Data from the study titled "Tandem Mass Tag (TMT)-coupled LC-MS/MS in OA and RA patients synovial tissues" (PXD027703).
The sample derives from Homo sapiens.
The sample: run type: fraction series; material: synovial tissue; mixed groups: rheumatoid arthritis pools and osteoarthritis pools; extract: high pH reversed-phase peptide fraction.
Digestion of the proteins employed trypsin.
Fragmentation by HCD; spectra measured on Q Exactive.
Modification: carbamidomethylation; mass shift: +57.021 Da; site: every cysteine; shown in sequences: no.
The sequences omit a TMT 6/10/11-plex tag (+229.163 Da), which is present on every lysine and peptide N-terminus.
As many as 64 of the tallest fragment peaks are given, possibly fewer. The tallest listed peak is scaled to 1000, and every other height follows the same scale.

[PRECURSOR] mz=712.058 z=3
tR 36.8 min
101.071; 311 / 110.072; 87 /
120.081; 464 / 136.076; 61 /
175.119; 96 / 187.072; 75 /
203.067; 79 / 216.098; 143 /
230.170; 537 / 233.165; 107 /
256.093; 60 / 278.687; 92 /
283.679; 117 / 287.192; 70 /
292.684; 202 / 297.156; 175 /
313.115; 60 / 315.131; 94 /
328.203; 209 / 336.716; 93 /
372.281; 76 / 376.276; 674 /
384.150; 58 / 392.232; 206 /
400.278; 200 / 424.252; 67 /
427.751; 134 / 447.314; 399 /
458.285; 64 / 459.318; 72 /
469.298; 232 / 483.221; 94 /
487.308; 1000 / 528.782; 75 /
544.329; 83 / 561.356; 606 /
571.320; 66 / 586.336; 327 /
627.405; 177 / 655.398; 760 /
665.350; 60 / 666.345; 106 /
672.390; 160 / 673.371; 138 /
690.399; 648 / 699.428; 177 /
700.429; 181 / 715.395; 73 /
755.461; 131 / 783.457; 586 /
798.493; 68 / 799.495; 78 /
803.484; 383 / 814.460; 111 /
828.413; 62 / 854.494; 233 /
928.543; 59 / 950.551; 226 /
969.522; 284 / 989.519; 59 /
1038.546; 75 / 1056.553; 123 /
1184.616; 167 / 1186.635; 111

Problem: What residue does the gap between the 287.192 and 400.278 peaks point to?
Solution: For a gap of 113.086, the match is leucine or isoleucine (L/I), with residue mass 113.084.

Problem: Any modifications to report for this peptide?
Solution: No modifications to list.

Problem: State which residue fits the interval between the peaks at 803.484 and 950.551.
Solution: Measured gap 147.067 versus residue mass 147.068: a match to phenylalanine (F).

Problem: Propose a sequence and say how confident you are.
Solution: {"GLSPAQADSQFLENAK": "99%"}

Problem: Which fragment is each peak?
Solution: 376.276 y1 | 447.314 y2 | 561.356 y3 | 690.399 y4 | 803.484 y5 | 950.551 y6 | 287.192 b1 | 400.278 b2 | 487.308 b3 | 655.398 b5 | 783.457 b6 | 854.494 b7 | 969.522 b8 | 1056.553 b9 | 1184.616 b10 | 544.329 y3-NH3 | 672.390 y4-H2O | 673.371 y4-NH3 | 469.298 b3-H2O | 1038.546 b9-H2O | 372.281 a2 | 459.318 a3 | 627.405 a5 | 755.461 a6 | 187.072 int(AD) | 203.067 int(DS) | 216.098 int(SQ) | 297.156 int(PAQ) | 315.131 int(QAD) | 483.221 int(PAQAD) | 101.071 Q immonium | 120.081 F immonium | 230.170 tag ion

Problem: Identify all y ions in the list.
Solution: y1, y2, y3, y4, y5 and y6.

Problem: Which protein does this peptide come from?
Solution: Band 4.1-like protein 2 (EPB41L2, O43491), residues 384 to 399.

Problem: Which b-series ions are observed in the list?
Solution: b1, b2, b3, b5, b6, b7, b8, b9 and b10.